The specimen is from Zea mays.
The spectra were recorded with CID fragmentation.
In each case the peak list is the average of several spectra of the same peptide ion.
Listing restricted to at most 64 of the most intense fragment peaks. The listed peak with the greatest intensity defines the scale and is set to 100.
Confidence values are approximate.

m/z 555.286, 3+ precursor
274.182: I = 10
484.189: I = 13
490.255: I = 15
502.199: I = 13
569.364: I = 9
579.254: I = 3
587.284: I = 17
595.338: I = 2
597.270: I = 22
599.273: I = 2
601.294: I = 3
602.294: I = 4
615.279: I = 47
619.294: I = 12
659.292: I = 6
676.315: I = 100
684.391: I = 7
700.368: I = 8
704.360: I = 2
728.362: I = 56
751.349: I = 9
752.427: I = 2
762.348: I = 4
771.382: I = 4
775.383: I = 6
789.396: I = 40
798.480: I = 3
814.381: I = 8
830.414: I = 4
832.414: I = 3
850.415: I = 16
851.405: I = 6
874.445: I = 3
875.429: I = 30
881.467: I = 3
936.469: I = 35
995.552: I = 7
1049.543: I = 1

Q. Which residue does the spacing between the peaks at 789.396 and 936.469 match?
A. gap=147.073; residue=phenylalanine (F); residue mass=147.068

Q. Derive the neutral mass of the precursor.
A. 1662.836 Da, from (m/z − 1.00728) × 3.

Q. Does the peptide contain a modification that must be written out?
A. None.

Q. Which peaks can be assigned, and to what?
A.
m/z 274.182: y2 +VR
m/z 490.255: y4 +TD
m/z 619.294: y5 +E
m/z 676.315: y6 +G
m/z 789.396: y7 +L
m/z 936.469: y8 +F
m/z 1049.543: y9 +I
m/z 502.199: b5
m/z 615.279: b6 +I
m/z 728.362: b7 +I
m/z 875.429: b8 +F
m/z 659.292: y6-NH3
m/z 771.382: y7-H2O
m/z 484.189: b5-H2O
m/z 597.270: b6-H2O
m/z 587.284: a6
m/z 700.368: a7
m/z 832.414: precursor++

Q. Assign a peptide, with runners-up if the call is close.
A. HGYGSIIFLGETDVR (confidence 0.99)